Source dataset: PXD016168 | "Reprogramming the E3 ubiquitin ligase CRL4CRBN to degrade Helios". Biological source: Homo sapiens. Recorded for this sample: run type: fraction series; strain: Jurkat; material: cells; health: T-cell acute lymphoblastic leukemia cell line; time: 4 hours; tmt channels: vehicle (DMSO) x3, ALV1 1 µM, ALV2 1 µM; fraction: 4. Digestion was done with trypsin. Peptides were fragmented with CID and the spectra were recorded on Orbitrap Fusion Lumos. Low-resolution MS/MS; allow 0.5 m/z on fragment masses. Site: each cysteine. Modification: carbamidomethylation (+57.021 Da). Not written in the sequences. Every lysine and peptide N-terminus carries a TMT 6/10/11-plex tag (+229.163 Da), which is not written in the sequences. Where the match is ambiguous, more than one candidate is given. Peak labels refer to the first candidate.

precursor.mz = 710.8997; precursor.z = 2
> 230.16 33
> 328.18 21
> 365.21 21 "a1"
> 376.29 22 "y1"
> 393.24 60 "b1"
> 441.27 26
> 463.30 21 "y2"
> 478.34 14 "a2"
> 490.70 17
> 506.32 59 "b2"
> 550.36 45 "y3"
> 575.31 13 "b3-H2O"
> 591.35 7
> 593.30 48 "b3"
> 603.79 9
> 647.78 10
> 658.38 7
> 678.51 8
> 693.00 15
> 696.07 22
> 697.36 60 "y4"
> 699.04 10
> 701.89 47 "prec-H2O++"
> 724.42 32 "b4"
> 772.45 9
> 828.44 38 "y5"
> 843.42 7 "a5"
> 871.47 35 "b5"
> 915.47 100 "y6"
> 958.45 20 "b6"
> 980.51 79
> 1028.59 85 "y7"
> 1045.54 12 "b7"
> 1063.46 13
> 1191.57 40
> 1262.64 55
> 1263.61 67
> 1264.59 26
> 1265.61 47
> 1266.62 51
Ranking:
#1 YLSMFSSK	0.99
Modified residues: only the fixed ones
Chemical formula: C60[13C]8H107N11[15N]2O17S
Calculated mass: 1419.7838 Da
Precursor mass error: +0.8 ppm
Intensity explained: 56%
Cleavages seen: 7 of 7
Source protein: Coronin-1A (CORO1A, P31146)
Taxon: Homo sapiens